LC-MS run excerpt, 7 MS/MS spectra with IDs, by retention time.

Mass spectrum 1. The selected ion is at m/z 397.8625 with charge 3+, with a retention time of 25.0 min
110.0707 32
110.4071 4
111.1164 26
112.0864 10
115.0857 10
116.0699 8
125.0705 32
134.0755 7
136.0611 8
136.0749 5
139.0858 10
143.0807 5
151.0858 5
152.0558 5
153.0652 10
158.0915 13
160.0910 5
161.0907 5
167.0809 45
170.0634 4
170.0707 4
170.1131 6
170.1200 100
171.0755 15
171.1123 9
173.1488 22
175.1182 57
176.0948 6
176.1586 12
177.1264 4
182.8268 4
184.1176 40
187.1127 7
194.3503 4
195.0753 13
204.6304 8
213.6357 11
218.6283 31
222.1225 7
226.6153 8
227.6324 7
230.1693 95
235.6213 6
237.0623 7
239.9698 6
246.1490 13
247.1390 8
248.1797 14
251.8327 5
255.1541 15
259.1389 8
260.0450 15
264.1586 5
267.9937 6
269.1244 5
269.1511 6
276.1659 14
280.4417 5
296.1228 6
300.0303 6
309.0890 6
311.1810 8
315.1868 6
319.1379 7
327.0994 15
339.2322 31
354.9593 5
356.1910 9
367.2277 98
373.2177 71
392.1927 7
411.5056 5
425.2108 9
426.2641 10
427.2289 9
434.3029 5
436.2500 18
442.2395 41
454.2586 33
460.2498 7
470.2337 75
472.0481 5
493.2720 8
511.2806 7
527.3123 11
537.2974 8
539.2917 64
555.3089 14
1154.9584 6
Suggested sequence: (+229.16)-HSTPS(+79.97)PTR (strong)
Fragment assignments: 175.1182 -> y_1 | 276.1659 -> y_2 | 373.2177 -> y_3 | 187.1127 -> y_3++ | 319.1379 -> y_5++ | 367.2277 -> b_1 | 184.1176 -> b_1++ | 454.2586 -> b_2 | 227.6324 -> b_2++ | 555.3089 -> b_3 | 158.0915 -> y_1-NH3 | 259.1389 -> y_2-NH3 | 356.1910 -> y_3-NH3 | 442.2395 -> y_4-H3PO4 | 539.2917 -> y_5-H3PO4 | 436.2500 -> b_2-H2O | 218.6283 -> b_2-H2O++ | 537.2974 -> b_3-H2O | 269.1511 -> b_3-H2O++ | 339.2322 -> a_1 | 426.2641 -> a_2 | 527.3123 -> a_3 | 110.0707 -> immonium H | 112.0864 -> immonium R-NH3 | 230.1693 -> tag ion

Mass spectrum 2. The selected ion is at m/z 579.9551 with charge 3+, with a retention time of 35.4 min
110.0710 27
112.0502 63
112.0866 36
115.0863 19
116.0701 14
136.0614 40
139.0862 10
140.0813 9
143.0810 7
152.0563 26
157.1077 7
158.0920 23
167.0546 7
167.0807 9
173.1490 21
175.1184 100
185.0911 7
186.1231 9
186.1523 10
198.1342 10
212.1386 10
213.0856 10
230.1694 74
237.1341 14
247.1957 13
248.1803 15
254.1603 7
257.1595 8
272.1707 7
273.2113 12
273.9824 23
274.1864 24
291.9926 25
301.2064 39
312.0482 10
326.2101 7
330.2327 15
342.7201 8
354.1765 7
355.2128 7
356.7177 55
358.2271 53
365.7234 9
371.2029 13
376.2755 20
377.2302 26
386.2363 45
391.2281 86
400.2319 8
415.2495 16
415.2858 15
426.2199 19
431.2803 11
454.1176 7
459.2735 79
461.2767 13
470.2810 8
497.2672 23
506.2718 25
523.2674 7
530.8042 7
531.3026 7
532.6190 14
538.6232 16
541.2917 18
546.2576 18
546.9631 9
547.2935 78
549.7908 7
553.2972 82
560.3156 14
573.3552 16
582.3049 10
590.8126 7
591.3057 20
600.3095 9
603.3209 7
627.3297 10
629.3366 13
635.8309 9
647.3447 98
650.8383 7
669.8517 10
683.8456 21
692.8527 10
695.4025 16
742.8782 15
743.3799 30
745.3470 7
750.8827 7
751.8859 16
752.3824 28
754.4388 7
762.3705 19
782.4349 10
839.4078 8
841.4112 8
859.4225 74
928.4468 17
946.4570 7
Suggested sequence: (+229.16)-QTPRS(+79.97)PDSTANVR (strong); or (+229.16)-QT(+79.97)PRSPDSTANVR (very weak)
The fragments leave the site open.
Fragment assignments for the first candidate: 175.1184 -> y_1 | 274.1864 -> y_2 | 560.3156 -> y_5 | 647.3447 -> y_6 | 762.3705 -> y_7 | 859.4225 -> y_8 | 358.2271 -> b_1 | 459.2735 -> b_2 | 356.7177 -> b_4++ | 546.2576 -> b_7++ | 157.1077 -> y_1-H2O | 158.0920 -> y_1-NH3 | 257.1595 -> y_2-NH3 | 371.2029 -> y_3-NH3 | 629.3366 -> y_6-H2O | 745.3470 -> y_7-NH3 | 841.4112 -> y_8-H2O | 928.4468 -> y_9-H3PO4 | 695.4025 -> b_4-NH3 | 391.2281 -> b_5-H3PO4++ | 497.2672 -> b_7-H3PO4++ | 591.3057 -> b_9-H3PO4++ | 683.8456 -> b_11-H3PO4++ | 330.2327 -> a_1 | 431.2803 -> a_2 | 547.2935 -> p-H3PO4+++ | 185.0911 -> int(PD-CO) | 213.0856 -> int(PD) | 254.1603 -> int(PR) | 112.0866 -> immonium R-NH3 | 230.1694 -> tag ion

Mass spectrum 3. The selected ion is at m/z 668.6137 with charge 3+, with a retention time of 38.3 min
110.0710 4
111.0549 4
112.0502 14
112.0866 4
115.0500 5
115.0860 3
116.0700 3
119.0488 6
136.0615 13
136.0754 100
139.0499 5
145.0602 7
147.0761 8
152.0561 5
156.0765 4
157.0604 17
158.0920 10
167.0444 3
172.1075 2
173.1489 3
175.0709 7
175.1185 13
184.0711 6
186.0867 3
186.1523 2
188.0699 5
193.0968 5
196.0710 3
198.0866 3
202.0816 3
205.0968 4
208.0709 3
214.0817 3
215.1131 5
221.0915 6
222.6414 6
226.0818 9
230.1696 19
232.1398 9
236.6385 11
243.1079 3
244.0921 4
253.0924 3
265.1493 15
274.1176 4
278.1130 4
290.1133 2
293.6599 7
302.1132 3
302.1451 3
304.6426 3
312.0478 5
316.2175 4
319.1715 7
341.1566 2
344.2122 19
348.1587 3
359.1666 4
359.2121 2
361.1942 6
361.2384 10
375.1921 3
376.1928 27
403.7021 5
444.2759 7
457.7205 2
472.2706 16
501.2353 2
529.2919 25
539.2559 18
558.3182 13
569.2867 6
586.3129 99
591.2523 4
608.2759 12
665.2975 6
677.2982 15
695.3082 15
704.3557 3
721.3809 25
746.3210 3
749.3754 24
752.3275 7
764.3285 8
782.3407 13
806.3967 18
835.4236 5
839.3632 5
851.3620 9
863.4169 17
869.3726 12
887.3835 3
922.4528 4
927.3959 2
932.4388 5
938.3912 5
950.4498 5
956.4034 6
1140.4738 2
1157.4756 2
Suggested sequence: (+229.16)-NQGGYGGSSSSSS(+79.97)YGSGR (strong); or (+229.16)-NQGGYGGSSSSS(+79.97)SYGSGR (very weak)
The fragments leave the site open.
Fragment assignments for the first candidate: 175.1185 -> y_1 | 232.1398 -> y_2 | 319.1715 -> y_3 | 376.1928 -> y_4 | 539.2559 -> y_5 | 344.2122 -> b_1 | 472.2706 -> b_2 | 529.2919 -> b_3 | 586.3129 -> b_4 | 749.3754 -> b_5 | 806.3967 -> b_6 | 863.4169 -> b_7 | 950.4498 -> b_8 | 158.0920 -> y_1-NH3 | 215.1131 -> y_2-NH3 | 302.1451 -> y_3-NH3 | 359.1666 -> y_4-NH3 | 608.2759 -> y_6-H3PO4 | 304.6426 -> y_6-H3PO4++ | 695.3082 -> y_7-H3PO4 | 348.1587 -> y_7-H3PO4++ | 782.3407 -> y_8-H3PO4 | 869.3726 -> y_9-H3PO4 | 956.4034 -> y_10-H3PO4 | 1157.4756 -> y_13-H3PO4 | 569.2867 -> b_4-NH3 | 932.4388 -> b_8-H2O | 316.2175 -> a_1 | 444.2759 -> a_2 | 558.3182 -> a_4 | 721.3809 -> a_5 | 835.4236 -> a_7 | 922.4528 -> a_8 | 115.0500 -> int(GG) | 145.0602 -> int(GS) | 147.0761 -> int(SS-CO) | 157.0604 -> int(SS-H2O) | 175.0709 -> int(SS) | 184.0711 -> int(GGS-H2O) | 186.0867 -> int(QG) | 193.0968 -> int(GY-CO) | 202.0816 -> int(GGS) | 221.0915 -> int(GY) | 243.1079 -> int(QGG) | 278.1130 -> int(GGY) | 112.0866 -> immonium R-NH3 | 136.0754 -> immonium Y | 230.1696 -> tag ion

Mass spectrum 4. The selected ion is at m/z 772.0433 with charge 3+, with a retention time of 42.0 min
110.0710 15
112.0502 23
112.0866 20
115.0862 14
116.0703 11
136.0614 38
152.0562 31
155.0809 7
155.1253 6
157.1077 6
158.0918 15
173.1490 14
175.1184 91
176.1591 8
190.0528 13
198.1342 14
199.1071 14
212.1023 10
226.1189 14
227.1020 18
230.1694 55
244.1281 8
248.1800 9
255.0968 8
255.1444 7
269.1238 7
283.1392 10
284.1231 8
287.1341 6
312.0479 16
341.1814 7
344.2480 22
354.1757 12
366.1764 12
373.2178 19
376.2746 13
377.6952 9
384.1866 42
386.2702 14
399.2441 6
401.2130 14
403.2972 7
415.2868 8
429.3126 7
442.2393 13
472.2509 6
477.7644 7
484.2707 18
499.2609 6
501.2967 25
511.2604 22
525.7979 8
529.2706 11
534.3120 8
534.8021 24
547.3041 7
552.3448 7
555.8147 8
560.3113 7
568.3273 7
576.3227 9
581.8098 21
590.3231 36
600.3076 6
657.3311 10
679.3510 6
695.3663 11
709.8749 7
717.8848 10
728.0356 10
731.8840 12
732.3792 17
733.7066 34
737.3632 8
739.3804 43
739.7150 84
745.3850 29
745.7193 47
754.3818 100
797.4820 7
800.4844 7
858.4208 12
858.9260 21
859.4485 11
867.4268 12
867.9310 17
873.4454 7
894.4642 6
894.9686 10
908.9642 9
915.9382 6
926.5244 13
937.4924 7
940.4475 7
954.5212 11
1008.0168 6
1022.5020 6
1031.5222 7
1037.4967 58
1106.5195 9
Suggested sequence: (+229.16)-RDGPGLERS(+79.97)PGEPGGAAPER (very strong)
Fragment assignments: 175.1184 -> y_1 | 401.2130 -> y_3 | 472.2509 -> y_4 | 600.3076 -> y_6 | 657.3311 -> y_7 | 754.3818 -> y_8 | 377.6952 -> y_8++ | 940.4475 -> y_10 | 1037.4967 -> y_11 | 386.2702 -> b_1 | 501.2967 -> b_2 | 954.5212 -> b_7 | 477.7644 -> b_7++ | 555.8147 -> b_8++ | 157.1077 -> y_1-H2O | 158.0918 -> y_1-NH3 | 287.1341 -> y_2-NH3 | 384.1866 -> y_3-NH3 | 737.3632 -> y_8-NH3 | 1106.5195 -> y_12-H3PO4 | 858.4208 -> y_18-H3PO4++ | 915.9382 -> y_19-H3PO4++ | 484.2707 -> b_2-NH3 | 695.3663 -> b_5-NH3 | 937.4924 -> b_7-NH3 | 547.3041 -> b_8-NH3++ | 590.3231 -> b_9-H3PO4++ | 731.8840 -> b_12-H3PO4++ | 926.5244 -> a_7 | 739.3804 -> p-H3PO4+++ | 212.1023 -> int(GPG) | 283.1392 -> int(PGGA) | 284.1231 -> int(PGE) | 354.1757 -> int(PGGAA) | 112.0866 -> immonium R-NH3 | 230.1694 -> tag ion | 732.3792 -> b_12-H3PO4++ isotope | 739.7150 -> p-H3PO4+++ isotope | 858.9260 -> y_18-H3PO4++ isotope

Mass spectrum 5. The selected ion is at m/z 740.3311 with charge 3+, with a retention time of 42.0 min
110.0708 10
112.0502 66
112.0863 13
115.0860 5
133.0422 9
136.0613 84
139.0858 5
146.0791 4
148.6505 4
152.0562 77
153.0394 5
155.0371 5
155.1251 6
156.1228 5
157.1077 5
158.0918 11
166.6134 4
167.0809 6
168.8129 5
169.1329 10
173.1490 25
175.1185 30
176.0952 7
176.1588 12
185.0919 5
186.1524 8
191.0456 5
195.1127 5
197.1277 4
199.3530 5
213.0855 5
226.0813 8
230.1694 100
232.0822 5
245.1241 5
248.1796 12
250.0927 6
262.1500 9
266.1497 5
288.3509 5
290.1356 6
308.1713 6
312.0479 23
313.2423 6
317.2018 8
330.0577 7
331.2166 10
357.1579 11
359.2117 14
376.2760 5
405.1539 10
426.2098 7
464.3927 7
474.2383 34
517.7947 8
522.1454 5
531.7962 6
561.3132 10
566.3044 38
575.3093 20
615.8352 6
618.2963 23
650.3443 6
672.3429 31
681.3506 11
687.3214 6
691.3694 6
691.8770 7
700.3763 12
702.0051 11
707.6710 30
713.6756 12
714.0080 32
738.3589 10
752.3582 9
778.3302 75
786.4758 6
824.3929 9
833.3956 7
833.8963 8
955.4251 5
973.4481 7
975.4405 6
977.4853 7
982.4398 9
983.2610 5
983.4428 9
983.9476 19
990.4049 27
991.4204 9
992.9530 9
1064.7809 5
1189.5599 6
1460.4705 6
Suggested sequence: (+229.16)-EDGSSK(+229.16)S(+79.97)PDC(+57.02)PVC(+57.02)SR (strong)
Fragment assignments: 175.1185 -> y_1 | 262.1500 -> y_2 | 778.3302 -> y_6 | 990.4049 -> y_8 | 359.2117 -> b_1 | 474.2383 -> b_2 | 618.2963 -> b_4 | 531.7962 -> b_6++ | 157.1077 -> y_1-H2O | 158.0918 -> y_1-NH3 | 245.1241 -> y_2-NH3 | 405.1539 -> y_3-NH3 | 824.3929 -> y_13-H3PO4++ | 566.3044 -> b_7-H3PO4++ | 672.3429 -> b_9-H3PO4++ | 752.3582 -> b_10-H3PO4++ | 331.2166 -> a_1 | 707.6710 -> p-H3PO4+++ | 357.1579 -> int(C(+57.02)PV) | 112.0863 -> immonium R-NH3 | 133.0422 -> immonium C(cam) | 230.1694 -> tag ion

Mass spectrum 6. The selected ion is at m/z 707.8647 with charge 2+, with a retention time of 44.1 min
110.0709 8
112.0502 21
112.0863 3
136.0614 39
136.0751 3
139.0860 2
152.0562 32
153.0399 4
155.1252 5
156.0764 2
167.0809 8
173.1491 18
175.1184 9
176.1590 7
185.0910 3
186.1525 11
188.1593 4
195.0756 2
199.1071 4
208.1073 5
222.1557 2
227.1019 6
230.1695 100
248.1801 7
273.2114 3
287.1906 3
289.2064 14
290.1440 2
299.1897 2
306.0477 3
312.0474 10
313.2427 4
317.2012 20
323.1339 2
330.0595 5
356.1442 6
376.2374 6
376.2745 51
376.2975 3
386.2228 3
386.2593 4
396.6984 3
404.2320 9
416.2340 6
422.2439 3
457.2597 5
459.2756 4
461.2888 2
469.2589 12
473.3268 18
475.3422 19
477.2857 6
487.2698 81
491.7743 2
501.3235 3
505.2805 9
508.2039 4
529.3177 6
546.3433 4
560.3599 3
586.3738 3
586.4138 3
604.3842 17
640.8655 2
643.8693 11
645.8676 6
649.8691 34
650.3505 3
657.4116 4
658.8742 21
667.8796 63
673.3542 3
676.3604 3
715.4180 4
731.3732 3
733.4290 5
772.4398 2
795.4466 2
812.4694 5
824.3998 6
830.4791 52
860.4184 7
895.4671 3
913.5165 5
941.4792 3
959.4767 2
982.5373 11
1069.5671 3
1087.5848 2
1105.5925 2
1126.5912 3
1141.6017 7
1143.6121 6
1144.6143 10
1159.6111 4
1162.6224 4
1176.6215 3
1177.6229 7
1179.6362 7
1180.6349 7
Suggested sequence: (+229.16)-SST(+79.97)PEEVK(+229.16) (very strong)
Fragment assignments: 376.2745 -> y_1 | 475.3422 -> y_2 | 604.3842 -> y_3 | 733.4290 -> y_4 | 830.4791 -> y_5 | 317.2012 -> b_1 | 404.2320 -> b_2 | 586.3738 -> y_3-H2O | 715.4180 -> y_4-H2O | 812.4694 -> y_5-H2O | 913.5165 -> y_6-H3PO4 | 457.2597 -> y_6-H3PO4++ | 386.2228 -> b_2-H2O | 487.2698 -> b_3-H3PO4 | 941.4792 -> b_7-H3PO4 | 289.2064 -> a_1 | 376.2374 -> a_2 | 658.8742 -> p-H3PO4++ | 356.1442 -> int(PEE) | 230.1695 -> tag ion

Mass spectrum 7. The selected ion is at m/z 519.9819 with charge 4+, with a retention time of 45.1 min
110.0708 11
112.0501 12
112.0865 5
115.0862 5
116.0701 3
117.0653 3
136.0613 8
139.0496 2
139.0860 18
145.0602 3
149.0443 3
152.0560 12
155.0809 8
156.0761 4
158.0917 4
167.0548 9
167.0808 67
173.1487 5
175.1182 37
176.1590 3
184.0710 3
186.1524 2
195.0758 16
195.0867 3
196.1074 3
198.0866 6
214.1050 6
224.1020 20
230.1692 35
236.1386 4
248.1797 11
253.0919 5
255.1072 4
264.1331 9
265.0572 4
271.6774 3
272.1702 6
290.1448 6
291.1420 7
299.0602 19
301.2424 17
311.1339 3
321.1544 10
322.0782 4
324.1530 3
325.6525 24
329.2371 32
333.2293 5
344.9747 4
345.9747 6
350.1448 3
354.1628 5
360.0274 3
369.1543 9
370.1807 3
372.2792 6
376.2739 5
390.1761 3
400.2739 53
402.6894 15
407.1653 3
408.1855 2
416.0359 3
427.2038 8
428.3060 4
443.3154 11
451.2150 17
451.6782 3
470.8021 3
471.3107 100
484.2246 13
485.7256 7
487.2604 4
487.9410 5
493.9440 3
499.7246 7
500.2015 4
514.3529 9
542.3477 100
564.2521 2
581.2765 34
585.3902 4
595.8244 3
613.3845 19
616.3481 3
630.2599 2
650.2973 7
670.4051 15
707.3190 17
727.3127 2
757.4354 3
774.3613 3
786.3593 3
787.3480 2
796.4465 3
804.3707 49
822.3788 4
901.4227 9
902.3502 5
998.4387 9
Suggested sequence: (+229.16)-VAAAAGSGPS(+79.97)PPGS(+79.97)PGHDR (strong)
Fragment assignments: 175.1182 -> y_1 | 290.1448 -> y_2 | 427.2038 -> y_3 | 214.1050 -> y_3++ | 484.2246 -> y_4 | 581.2765 -> y_5 | 291.1420 -> y_5++ | 902.3502 -> y_8 | 451.6782 -> y_8++ | 500.2015 -> y_9++ | 329.2371 -> b_1 | 400.2739 -> b_2 | 471.3107 -> b_3 | 542.3477 -> b_4 | 613.3845 -> b_5 | 670.4051 -> b_6 | 757.4354 -> b_7 | 158.0917 -> y_1-NH3 | 564.2521 -> y_5-NH3 | 650.2973 -> y_6-H3PO4 | 325.6525 -> y_6-H3PO4++ | 707.3190 -> y_7-H3PO4 | 354.1628 -> y_7-H3PO4++ | 804.3707 -> y_8-H3PO4 | 402.6894 -> y_8-H3PO4++ | 901.4227 -> y_9-H3PO4 | 451.2150 -> y_9-H3PO4++ | 796.4465 -> b_8-H2O | 301.2424 -> a_1 | 372.2792 -> a_2 | 443.3154 -> a_3 | 514.3529 -> a_4 | 585.3902 -> a_5 | 117.0653 -> int(GS-CO) | 145.0602 -> int(GS) | 155.0809 -> int(GP) | 195.0867 -> int(GH) | 253.0919 -> int(HD) | 265.0572 -> int(PS(+79.97)) | 322.0782 -> int(GPS(+79.97)) | 407.1653 -> int(PGHD) | 110.0708 -> immonium H | 112.0865 -> immonium R-NH3 | 230.1692 -> tag ion

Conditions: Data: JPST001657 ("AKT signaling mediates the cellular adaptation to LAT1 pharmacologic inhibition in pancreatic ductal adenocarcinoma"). Biological source: Homo sapiens. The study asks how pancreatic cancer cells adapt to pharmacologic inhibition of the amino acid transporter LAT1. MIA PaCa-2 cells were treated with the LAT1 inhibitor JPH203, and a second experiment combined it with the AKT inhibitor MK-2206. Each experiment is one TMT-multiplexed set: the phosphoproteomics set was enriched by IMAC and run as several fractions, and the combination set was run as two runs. Cell lysates digested, labelled with tandem mass tags, phosphopeptides enriched by immobilized metal affinity chromatography (stepwise elution fractions); LC-MS/MS on a Q Exactive with MS2-based TMT quantitation. Proteolytic enzyme: trypsin. Instrument used: Q Exactive.